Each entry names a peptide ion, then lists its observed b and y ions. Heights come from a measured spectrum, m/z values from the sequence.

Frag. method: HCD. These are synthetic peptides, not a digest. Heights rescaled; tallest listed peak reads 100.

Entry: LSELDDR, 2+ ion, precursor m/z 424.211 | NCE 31
[175.119, 35.9] [y1]
[201.123, 28.4] [b2]
[259.632, 0.8] [y4(2+)]
[290.146, 44.4] [y2]
[330.166, 7.2] [b3]
[367.669, 0.8] [y6(2+)]
[405.173, 18.4] [y3]
[443.250, 0.6] [b4]
[518.257, 36.4] [y4]
[558.277, 0.8] [b5]
[647.299, 70.9] [y5]
[673.304, 0.4] [b6]
[734.332, 100.0] [y6]

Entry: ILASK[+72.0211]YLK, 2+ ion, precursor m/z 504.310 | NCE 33
[147.113, 10.2] [y1]
[227.175, 21.8] [b2]
[260.197, 7.2] [y2]
[298.213, 0.9] [b3]
[423.260, 13.2] [y3]
[623.376, 7.1] [y4]
[710.408, 20.4] [y5]
[781.445, 100.0] [y6]
[894.529, 36.2] [y7]

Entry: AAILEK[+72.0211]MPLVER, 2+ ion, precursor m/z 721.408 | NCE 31
[143.081, 23.3] [b2]
[175.119, 100.0] [y1]
[256.166, 99.9] [b3]
[304.162, 17.2] [y2]
[369.250, 15.7] [b4]
[372.707, 17.6] [y6(2+)]
[403.230, 20.5] [y3]
[415.228, 2.6] [b7(2+)]
[472.765, 6.5] [y7(2+)]
[498.292, 6.5] [b5]
[593.829, 7.6] [y9(2+)]
[613.367, 89.8] [y5]
[698.408, 4.2] [b6]
[744.407, 74.0] [y6]
[829.449, 1.2] [b7]
[926.502, 2.3] [b8]
[944.523, 47.8] [y7]
[1073.566, 64.2] [y8]
[1186.650, 44.0] [y9]

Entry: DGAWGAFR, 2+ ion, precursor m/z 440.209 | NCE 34
[173.056, 59.7] [b2]
[175.119, 18.6] [y1]
[244.093, 8.0] [b3]
[318.666, 1.0] [y5(2+)]
[322.187, 6.8] [y2]
[393.224, 9.9] [y3]
[430.172, 1.6] [b4]
[450.246, 100.0] [y4]
[487.194, 0.7] [b5]
[636.325, 64.3] [y5]
[707.362, 6.4] [y6]
[764.384, 1.8] [y7]